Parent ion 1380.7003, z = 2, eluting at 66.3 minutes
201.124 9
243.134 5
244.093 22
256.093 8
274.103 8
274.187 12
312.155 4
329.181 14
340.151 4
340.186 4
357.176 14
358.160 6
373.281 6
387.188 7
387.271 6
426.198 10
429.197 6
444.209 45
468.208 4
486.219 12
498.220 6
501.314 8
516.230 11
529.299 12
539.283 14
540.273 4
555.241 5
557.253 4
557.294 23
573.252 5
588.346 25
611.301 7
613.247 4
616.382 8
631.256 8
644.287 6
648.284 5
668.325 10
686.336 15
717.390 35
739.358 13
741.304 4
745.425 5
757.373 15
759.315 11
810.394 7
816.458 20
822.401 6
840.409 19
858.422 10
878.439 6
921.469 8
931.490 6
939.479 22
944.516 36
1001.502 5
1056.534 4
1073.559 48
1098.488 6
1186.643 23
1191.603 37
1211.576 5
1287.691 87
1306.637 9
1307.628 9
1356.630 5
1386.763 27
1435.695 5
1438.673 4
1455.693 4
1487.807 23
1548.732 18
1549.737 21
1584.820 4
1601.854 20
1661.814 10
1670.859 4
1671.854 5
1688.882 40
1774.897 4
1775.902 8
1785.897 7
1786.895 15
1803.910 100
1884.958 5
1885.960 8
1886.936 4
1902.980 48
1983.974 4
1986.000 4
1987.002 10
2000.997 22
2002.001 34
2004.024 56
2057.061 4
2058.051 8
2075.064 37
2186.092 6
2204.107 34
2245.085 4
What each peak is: 1803.91: y16 | 1287.69: y11 | 2004.02: y18 | 1902.98: y17 | 1073.56: y9 | 444.21: b4 | 1688.88: y15 | 2075.06: y19 | 944.52: y8 | 717.39: y6 | 2204.11: y20 | 1386.76: y12 | 588.35: y5 | 1186.64: y10 | 557.29: b5 | 1487.81: y13 | 244.09: internal QD | 939.48: b9-H2O | 816.46: y7 | 1601.85: y14 | 840.41: b8-H2O | 757.37: b7 | 686.34: b6 | 1786.90: y16-NH3 | 539.28: b5-H2O | 357.18: internal IQD | 329.18: b3 | 739.36: b7-H2O | 274.19: y2 | 529.30: a5 | 486.22: internal QDIE | 668.33: b6-H2O | 858.42: b8 | 1987.00: y18-NH3 | 426.20: b4-H2O | 201.12: b2 | 501.31: y4 | 2058.05: y19-NH3 | 1885.96: y17-NH3 | 387.19: internal ATVD | 1785.90: y16-H2O | 387.27: y3 | 2186.09: y20-H2O | 429.20: internal DIEA | 358.16: internal DIE | 1356.63: b13-H2O | 1671.85: y15-NH3 | 1884.96: y17-H2O | 243.13: internal IE | 1986.00: y18-H2O | 1056.53: y9-NH3 | 1455.69: b14-H2O | 1670.86: y15-H2O | 2057.06: y19-H2O | 1584.82: y14-NH3 | 312.16: b3-NH3 | 340.15: internal DIE-H2O
ID: SIQDIEATVDSNTVTLEQVESNIVR (prob. 99%)
PTMs: none; Precursor mass error: +1.3 ppm; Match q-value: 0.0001; Protein: Chorismate synthase (aroC, P23353); Protein positions: 158-182; Species: Synechocystis sp.; Order not fixed by the main ion series: S1-I2, V24-R25

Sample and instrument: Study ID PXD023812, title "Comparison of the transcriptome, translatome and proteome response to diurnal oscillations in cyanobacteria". This sample is of Synechocystis sp. PCC 6803 substr. GT-I origin. Recorded for this sample: strain: PCC 6803 substrain GT-I; material: cells; medium: BG-11; setting: turbidostat photobioreactor, artificial day-night light regime, 7% CO2. Proteolysis: trypsin. Instrument = Q Exactive HF; fragmentation = HCD.